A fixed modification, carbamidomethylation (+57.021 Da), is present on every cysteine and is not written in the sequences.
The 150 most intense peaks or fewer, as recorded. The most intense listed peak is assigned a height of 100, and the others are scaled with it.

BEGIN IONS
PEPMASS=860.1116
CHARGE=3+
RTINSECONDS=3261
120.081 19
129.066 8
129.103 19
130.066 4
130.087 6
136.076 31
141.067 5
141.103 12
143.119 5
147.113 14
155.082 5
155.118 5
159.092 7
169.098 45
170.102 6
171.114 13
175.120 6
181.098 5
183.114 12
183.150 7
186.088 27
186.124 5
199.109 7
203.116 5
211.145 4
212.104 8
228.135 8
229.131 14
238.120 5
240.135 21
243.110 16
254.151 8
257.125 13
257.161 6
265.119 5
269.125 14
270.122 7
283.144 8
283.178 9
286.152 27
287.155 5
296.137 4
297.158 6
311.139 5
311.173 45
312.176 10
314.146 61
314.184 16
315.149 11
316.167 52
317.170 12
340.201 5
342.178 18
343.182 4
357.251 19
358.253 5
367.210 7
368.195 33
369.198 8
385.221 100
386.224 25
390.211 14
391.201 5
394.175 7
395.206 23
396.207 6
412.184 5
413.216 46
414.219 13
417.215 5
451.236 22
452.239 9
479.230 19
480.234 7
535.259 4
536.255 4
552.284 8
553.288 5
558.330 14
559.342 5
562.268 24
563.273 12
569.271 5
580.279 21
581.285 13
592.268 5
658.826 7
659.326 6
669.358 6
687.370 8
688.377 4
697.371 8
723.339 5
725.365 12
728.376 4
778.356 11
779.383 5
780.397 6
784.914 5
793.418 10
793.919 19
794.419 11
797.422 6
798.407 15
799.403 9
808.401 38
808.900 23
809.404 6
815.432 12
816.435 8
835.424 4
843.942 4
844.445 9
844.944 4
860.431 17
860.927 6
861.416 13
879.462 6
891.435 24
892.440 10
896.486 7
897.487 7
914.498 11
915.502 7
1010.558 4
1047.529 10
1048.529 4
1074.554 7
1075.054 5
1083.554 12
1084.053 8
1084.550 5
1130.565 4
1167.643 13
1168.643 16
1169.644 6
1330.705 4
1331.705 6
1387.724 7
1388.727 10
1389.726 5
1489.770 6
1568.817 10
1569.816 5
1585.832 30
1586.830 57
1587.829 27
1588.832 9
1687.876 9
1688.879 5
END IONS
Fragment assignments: nothing assigned
Sequence: no reliable match
Precursor neutral mass: 2577.313 Da

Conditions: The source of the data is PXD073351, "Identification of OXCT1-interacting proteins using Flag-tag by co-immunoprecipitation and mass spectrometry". The sample was taken from Homo sapiens. Sample conditions: strain: Huh7; material: cells; extract: Flag immunoprecipitate, in-gel trypsin digest. Digestion: trypsin. Recorded with HCD fragmentation (instrument: Q Exactive HF-X).